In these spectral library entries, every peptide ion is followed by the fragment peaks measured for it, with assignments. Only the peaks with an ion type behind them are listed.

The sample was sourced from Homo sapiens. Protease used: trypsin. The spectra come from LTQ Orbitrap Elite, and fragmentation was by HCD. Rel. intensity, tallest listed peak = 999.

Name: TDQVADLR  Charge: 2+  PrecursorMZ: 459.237
[
288.203 / 999 "y2"
474.268 / 437 "y4"
573.335 / 418 "y5"
701.395 / 318 "y6"
175.119 / 315 "y1"
217.082 / 223 "b2"
684.366 / 169 "y6-17"
189.086 / 166 "a2"
345.140 / 150 "b3"
342.195 / 127 "y6-18^2+"
403.229 / 115 "y3"
244.092 / 96 "int. DQ"
816.419 / 75 "y7"
683.383 / 56 "y6-18"
271.177 / 52 "y2-17"
327.133 / 41 "b3-18"
317.143 / 36 "a3"
]
Probability: 99%

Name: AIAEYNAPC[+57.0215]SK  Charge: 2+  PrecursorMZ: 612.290
[
157.133 / 999 "a2"
491.228 / 974 "y4"
185.128 / 491 "b2"
1039.451 / 413 "y9"
839.371 / 351 "y7"
676.308 / 275 "y6"
562.265 / 263 "y5"
968.413 / 178 "y8"
201.087 / 176 "int. AE"
256.166 / 164 "b3"
136.075 / 141 "Y immonium"
258.091 / 102 "int. PC[+57.0215]"
173.092 / 95 "int. AE-28"
394.174 / 83 "y3"
473.217 / 61 "y4-18"
234.146 / 59 "y2"
659.284 / 55 "y6-17"
278.113 / 47 "int. YN"
345.124 / 45 "int. PC[+57.0215]S"
385.207 / 40 "b4"
1022.426 / 38 "y9-17"
349.149 / 36 "int. YNA"
950.409 / 36 "y8-18"
822.344 / 34 "y7-17"
544.251 / 30 "y5-18"
147.113 / 27 "y1"
357.213 / 27 "a4"
129.102 / 25 "y1-18"
420.185 / 24 "y7^2+"
1021.449 / 19 "y9-18"
329.128 / 19 "int. APC[+57.0215]"
314.171 / 18 "int. IAE"
230.095 / 18 "int. PC[+57.0215]-28"
130.086 / 14 "y1-17"
478.191 / 13 "int. AEYN"
377.148 / 12 "y3-17"
]
Probability: 99%